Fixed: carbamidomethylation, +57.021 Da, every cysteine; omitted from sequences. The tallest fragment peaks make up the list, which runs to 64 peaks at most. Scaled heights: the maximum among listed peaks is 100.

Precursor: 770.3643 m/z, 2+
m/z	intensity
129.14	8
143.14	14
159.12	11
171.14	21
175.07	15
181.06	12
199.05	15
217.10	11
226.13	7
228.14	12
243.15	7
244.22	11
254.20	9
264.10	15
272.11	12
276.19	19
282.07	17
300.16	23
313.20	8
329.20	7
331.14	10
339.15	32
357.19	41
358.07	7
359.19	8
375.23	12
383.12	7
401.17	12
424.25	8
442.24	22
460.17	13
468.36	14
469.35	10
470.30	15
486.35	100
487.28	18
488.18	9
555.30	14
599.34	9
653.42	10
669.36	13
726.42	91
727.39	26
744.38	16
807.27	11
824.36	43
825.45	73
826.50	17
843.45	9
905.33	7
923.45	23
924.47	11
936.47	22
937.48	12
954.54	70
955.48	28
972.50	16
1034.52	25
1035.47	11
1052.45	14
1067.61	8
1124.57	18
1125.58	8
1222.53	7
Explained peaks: 175.07 -> y1; 276.19 -> y2; 486.35 -> y4; 824.36 -> y7; 923.45 -> y8; 1052.45 -> y9; 1222.53 -> y11; 217.10 -> b2; 375.23 -> b4; 468.36 -> y4-H2O; 555.30 -> y5-H3PO4; 669.36 -> y6-H3PO4; 726.42 -> y7-H3PO4; 825.45 -> y8-H3PO4; 905.33 -> y8-H2O; 954.54 -> y9-H3PO4; 1034.52 -> y9-H2O; 1067.61 -> y10-H3PO4; 1124.57 -> y11-H3PO4; 199.05 -> b2-H2O; 300.16 -> b3-H2O; 357.19 -> b4-H2O; 470.30 -> b5-H2O; 599.34 -> b6-H2O; 460.17 -> a5; 653.42 -> y5 or y12-H2O++; 358.07 -> b4-H2O 13C; 487.28 -> y4 13C; 727.39 -> y7-H3PO4 13C; 826.50 -> y8-H3PO4 13C; 924.47 -> y8 13C; 955.48 -> y9-H3PO4 13C; 1125.58 -> y11-H3PO4 13C
Ranked matches:
#1 ESTGIEVGNS(ph)PITR (very strong, 99%)
Mods: phosphorylation on S10
Molecular formula: C60H103N18O27P
Calculated monoisotopic mass: 1538.6978 Da
Precursor mass error: +10.6 ppm
Cleavages seen: 9 of 13
Taxon: Saccharomyces cerevisiae
Measured neutral mass: 1538.714 Da
Stretches of unproven order: E1-S2, G8-S10, P11-I12

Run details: The sample material stems from Saccharomyces cerevisiae. The digest was prepared with trypsin. The mass spectrometer was Orbitrap Fusion Lumos. Fragments were measured at unit resolution, so match them within 0.5 m/z.